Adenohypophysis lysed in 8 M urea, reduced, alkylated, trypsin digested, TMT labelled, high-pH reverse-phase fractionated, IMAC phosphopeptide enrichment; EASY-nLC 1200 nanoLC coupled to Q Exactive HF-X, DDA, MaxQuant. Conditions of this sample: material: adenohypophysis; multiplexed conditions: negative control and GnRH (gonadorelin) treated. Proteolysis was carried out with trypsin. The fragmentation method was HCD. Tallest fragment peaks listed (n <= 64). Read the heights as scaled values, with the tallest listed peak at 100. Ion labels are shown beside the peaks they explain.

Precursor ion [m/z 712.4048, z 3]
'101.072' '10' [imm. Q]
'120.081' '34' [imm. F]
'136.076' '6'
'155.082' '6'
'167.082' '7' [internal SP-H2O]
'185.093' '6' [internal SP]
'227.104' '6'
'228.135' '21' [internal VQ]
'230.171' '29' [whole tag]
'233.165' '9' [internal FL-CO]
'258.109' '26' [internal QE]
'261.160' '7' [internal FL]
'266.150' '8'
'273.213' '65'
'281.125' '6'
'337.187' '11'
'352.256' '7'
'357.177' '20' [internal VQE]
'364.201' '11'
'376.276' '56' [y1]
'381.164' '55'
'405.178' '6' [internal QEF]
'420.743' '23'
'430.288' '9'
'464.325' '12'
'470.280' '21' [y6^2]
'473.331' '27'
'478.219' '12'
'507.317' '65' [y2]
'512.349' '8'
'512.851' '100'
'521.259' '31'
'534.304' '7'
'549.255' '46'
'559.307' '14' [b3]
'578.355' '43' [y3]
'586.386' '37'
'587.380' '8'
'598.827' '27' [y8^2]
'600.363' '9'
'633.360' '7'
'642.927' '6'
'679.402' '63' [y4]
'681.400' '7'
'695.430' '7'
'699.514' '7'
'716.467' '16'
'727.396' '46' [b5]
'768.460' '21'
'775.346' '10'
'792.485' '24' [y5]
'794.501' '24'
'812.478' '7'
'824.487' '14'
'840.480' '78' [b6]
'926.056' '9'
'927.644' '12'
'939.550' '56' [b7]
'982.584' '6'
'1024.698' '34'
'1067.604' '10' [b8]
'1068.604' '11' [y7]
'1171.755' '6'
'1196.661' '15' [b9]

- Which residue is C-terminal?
  K, lysine.

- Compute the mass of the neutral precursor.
  M = (m/z − 1.00728) × 3 = 2134.193 Da.

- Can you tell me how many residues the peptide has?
  15 residues long.

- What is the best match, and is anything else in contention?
  - (tmt)-NQSPAIVQEFLTAMK(tmt) | firm, 99%

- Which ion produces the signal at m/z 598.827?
  The ion y8^2 gives the peak at m/z 598.827; it corresponds to the last 8 residues (QEFLTAMK), charge 2+.